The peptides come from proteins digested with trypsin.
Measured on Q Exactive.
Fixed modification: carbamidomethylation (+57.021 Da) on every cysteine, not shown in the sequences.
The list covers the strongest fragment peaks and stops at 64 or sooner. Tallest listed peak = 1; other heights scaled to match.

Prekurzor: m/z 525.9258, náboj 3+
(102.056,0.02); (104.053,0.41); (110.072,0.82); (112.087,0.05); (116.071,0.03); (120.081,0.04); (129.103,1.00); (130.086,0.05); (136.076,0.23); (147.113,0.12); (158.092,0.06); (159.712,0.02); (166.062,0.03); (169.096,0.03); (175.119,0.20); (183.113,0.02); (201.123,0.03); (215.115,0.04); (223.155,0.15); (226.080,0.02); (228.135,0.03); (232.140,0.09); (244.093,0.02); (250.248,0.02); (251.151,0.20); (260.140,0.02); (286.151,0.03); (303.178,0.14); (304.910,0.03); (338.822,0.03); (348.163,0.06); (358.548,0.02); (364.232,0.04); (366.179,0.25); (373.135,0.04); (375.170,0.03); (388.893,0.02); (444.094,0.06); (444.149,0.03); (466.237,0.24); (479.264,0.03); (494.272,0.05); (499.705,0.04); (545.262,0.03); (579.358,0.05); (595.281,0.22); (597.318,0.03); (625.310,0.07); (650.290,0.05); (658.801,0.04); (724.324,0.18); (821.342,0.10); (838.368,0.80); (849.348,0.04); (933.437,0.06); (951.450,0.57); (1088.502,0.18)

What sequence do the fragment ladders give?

Neutral mass 1574.756 Da (precursor m/z 525.9258, 3+).

y series, reading in from the C-terminus, initial value water plus a proton (19.018):
y1 175.119: +156.101 = R
y2 232.140: +57.021 = G
y3 303.178: +71.038 = A
y4 466.237: +163.059 = Y
y5 595.281: +129.044 = E
y6 724.324: +129.043 = E
y7 838.368: +114.044 = N
y8 951.450: +113.082 = L/I
y9 1088.502: +137.052 = H
MH+ exceeds the last y ion by 487.26, corresponding to an unassigned stretch

Series: b; read from: N-terminus; start: a proton (1.007):
b2 260.140: +259.133 = perhaps K + M (order unknown)
b3 375.170: +115.030 = D
b5 625.310: +250.140 = perhaps H + L/I (order unknown)

Across the two ladders, b 375.170 to the complement of y 1088.502: 113.10 = L/I

So far the sequence reads [259.133]DLHLNEEYAGR, with masses in place of the unread parts. Any L could be I.

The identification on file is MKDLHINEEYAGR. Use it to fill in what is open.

Gap 259.133 -> MK (259.135)
Calculated mass 1574.751 Da; observed 1574.756 Da.

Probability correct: 99%
Peak assignments: 175.119 [y_1], 232.140 [y_2], 303.178 [y_3], 466.237 [y_4], 595.281 [y_5], 724.324 [y_6], 838.368 [y_7], 951.450 [y_8], 1088.502 [y_9], 260.140 [b_2], 375.170 [b_3], 625.310 [b_5], 158.092 [y_1-NH3], 215.115 [y_2-NH3], 286.151 [y_3-NH3], 821.342 [y_7-NH3], 933.437 [y_8-H2O], 650.290 [y_11-NH3^2], 597.318 [a_5], 223.155 [internal LH-CO], 226.080 [internal NE-H2O], 228.135 [internal IN], 244.093 [internal NE], 251.151 [internal LH], 364.232 [internal LHI], 366.179 [internal DLH], 373.135 [internal NEE], 494.272 [internal KDLH], 102.056 [imm E], 104.053 [imm M], 110.072 [imm H], 112.087 [imm R-NH3], 136.076 [imm Y]